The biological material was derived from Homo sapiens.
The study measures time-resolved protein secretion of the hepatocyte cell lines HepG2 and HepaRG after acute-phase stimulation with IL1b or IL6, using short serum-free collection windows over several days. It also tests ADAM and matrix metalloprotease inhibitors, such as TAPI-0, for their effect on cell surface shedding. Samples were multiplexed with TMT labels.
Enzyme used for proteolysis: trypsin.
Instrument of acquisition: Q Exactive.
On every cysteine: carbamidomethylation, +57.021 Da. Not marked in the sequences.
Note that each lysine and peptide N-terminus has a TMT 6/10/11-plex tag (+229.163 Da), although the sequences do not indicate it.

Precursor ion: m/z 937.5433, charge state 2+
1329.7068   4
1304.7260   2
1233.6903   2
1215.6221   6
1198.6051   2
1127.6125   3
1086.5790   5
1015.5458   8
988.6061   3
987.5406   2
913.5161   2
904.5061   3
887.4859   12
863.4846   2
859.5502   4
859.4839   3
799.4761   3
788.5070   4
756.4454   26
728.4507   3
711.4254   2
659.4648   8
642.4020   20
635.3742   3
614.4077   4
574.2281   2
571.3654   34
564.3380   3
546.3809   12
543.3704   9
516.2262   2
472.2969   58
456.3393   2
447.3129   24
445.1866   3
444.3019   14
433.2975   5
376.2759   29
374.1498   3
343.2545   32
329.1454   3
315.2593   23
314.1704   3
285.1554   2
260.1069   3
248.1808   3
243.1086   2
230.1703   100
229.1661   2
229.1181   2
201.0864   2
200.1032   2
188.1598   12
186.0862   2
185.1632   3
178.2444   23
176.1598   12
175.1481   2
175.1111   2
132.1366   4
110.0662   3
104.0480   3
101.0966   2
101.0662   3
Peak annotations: {"376.2759": "y1+", "447.3129": "y2+", "546.3809": "y3+", "659.4648": "y4+", "788.5070": "y5+", "859.5502": "y6+", "343.2545": "b1+", "472.2969": "b2+", "571.3654": "b3+", "642.4020": "b4+", "756.4454": "b5+", "887.4859": "b6+", "1015.5458": "b7+", "1086.5790": "b8+", "1215.6221": "b9+", "1198.6051": "b9-NH3+", "315.2593": "a1+", "444.3019": "a2+", "543.3704": "a3+", "614.4077": "a4+", "728.4507": "a5+", "186.0862": "int. AN", "200.1032": "int. QA", "201.0864": "int. AE", "229.1181": "int. EV", "260.1069": "int. MQ", "285.1554": "int. VAN", "314.1704": "int. AEL", "329.1454": "int. QAE", "374.1498": "int. NMQ", "445.1866": "int. ANMQ", "230.1703": "whole tag"}
Candidate peptides:
1. LEVANMQAELVAK | confident, 99%
Modifications: only the fixed ones
Error: -1.5 ppm
Bond coverage: 12 of 12
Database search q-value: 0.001
Source protein: Apolipoprotein B-100 (APOB, P04114)
Location: 864-876
Measured neutral mass: 1873.072 Da
Order not shown by the fragments: none